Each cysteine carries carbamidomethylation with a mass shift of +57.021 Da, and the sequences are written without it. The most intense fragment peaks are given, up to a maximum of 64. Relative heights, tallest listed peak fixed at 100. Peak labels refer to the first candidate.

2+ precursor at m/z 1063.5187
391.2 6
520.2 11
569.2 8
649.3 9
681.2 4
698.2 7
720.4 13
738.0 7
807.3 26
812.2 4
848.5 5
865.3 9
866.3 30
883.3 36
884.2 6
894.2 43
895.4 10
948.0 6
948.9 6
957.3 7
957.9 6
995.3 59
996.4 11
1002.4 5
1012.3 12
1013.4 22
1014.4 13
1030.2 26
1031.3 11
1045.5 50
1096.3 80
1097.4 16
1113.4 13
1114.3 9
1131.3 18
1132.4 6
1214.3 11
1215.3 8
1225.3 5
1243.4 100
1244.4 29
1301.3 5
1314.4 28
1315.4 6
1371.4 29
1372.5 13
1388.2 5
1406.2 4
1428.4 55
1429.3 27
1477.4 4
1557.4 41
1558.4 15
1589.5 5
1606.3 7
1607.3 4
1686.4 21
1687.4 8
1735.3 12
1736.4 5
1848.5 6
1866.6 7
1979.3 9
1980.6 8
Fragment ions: {"y3 +MLK": 391.2, "y4 +E": 520.2, "y5 +E": 649.3, "y7 +SA": 807.3, "y8 +S": 894.2, "y9 +T": 995.3, "y10 +T": 1096.3, "y11 +F": 1243.4, "y12 +A": 1314.4, "y13 +G": 1371.4, "y14 +G": 1428.4, "y15 +E": 1557.4, "y16 +E": 1686.4, "y18++ +NL": 957.3, "b5": 569.2, "b6 +E": 698.2, "b8 +GG": 812.2, "b9 +A": 883.3, "b10 +F": 1030.2, "b11 +T": 1131.3, "b14 +TSS": 1406.2, "b15 +A": 1477.4, "b16 +E": 1606.3, "b17 +E": 1735.3, "b18 +M": 1866.6, "y11-H2O": 1225.3, "b6-NH3": 681.2, "b7-NH3": 738.0, "b9-H2O": 865.3, "b9-NH3": 866.3, "b10-H2O": 1012.3, "b10-NH3": 1013.4, "b11-H2O": 1113.4, "b12-H2O": 1214.3, "b13-H2O": 1301.3, "b16-NH3": 1589.5, "b18-H2O": 1848.5, "a10": 1002.4, "b9 isotope": 884.2, "y8 isotope": 895.4, "y9 isotope": 996.4, "b10-NH3 isotope": 1014.4, "b10 isotope": 1031.3, "y10 isotope": 1097.4, "b11 isotope": 1132.4, "y11 isotope": 1244.4, "y12 isotope": 1315.4, "y13 isotope": 1372.5, "y14 isotope": 1429.3, "y15 isotope": 1558.4, "b16 isotope": 1607.3, "y16 isotope": 1687.4, "b17 isotope": 1736.4}
Best hit: VLNLEEGGAFTTSSAEEMLK - firm, 99%
Calculated monoisotopic mass: 2125.0249 Da | Backbone bonds with an ion: 16 of 19 | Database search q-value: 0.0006 | Neutral mass: 2125.023 Da

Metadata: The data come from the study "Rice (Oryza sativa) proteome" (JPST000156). Origin (species): Oryza sativa. Digestion was done with trypsin. Acquisition instrument: LTQ Orbitrap. Fragment masses are of low resolution, good to about 0.5 m/z.